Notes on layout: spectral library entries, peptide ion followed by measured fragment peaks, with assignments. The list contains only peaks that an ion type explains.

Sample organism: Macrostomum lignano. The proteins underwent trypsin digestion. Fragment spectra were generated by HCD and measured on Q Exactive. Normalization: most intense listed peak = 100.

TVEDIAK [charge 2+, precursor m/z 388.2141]
(102.055, 5) imm E
(129.102, 33) y1-H2O
(130.086, 14) y1-NH3
(147.113, 24) y1
(157.134, 3) internal-IA-CO
(173.129, 100) a2
(183.113, 3) b2-H2O
(185.128, 2) internal-IA
(200.140, 6) y2-H2O
(201.123, 16) b2
(218.150, 29) y2
(227.066, 3) internal-ED-H2O
(229.118, 4) internal-VE
(245.077, 15) internal-ED
(312.155, 5) b3-H2O
(331.234, 12) y3
(340.150, 5) internal-EDI-H2O
(344.145, 6) internal-VED
(358.161, 9) internal-EDI
(429.198, 2) internal-EDIA
(429.234, 2) y4-NH3
(446.261, 7) y4
(557.293, 7) y5-H2O
(575.305, 31) y5
(674.372, 6) y6
Match probability: 99%